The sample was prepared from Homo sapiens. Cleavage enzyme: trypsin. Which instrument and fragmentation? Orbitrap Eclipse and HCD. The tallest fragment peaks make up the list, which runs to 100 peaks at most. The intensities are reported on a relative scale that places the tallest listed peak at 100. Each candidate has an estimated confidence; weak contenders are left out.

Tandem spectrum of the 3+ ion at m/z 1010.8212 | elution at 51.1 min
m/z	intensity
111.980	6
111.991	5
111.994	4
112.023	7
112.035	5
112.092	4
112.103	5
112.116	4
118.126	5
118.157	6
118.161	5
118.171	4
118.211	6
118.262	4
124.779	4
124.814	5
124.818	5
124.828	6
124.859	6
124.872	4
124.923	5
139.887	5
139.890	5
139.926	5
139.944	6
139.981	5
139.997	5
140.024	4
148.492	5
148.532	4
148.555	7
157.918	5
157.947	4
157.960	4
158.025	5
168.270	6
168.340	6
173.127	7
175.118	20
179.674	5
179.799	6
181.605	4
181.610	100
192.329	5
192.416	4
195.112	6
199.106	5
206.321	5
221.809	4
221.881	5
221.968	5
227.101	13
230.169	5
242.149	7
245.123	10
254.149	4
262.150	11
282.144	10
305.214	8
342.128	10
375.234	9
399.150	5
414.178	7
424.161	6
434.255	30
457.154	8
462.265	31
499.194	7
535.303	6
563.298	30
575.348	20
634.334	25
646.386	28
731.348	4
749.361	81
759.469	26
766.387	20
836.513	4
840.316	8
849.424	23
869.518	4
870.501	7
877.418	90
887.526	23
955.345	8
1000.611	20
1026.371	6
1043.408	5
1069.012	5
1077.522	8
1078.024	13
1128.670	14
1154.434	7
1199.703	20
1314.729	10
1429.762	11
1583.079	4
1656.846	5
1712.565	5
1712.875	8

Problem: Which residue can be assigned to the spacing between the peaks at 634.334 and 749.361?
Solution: Spacing 115.027 -> aspartate (D), residue mass 115.027.

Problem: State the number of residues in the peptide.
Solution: The peptide has 25 residues.

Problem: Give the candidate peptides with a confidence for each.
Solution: (+304.21)-EEADQPPSC(+57.02)GPEDDAQLQLALSLSR
Estimated confidence: 99%

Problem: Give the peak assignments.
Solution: 175.12: y1, 195.11: int PP, 199.11: int PE-CO, 227.10: int PE, 242.15: int QL, 245.12: y2-NH3, 262.15: y2, 282.14: int PPS, 305.21: whole tag, 342.13: int PED, 375.23: y3, 399.15: int GPED, 434.26: b1, 457.15: int PEDD, 462.27: y4, 499.19: int PPSC(+57.02)G, 535.30: a2, 563.30: b2, 575.35: y5, 634.33: b3, 646.39: y6, 731.35: b4-H2O, 749.36: b4, 759.47: y7, 849.42: a5, 869.52: y8-H2O, 870.50: y8-NH3, 877.42: b5, 887.53: y8, 1000.61: y9, 1069.01: y20-NH3++, 1077.52: y20++, 1078.02: y20++ isotope, 1128.67: y10, 1199.70: y11, 1314.73: y12, 1429.76: y13, 1712.88: y16

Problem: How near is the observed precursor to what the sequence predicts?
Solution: The calculated m/z comes out at 1010.8264, for an error of -5.1 ppm.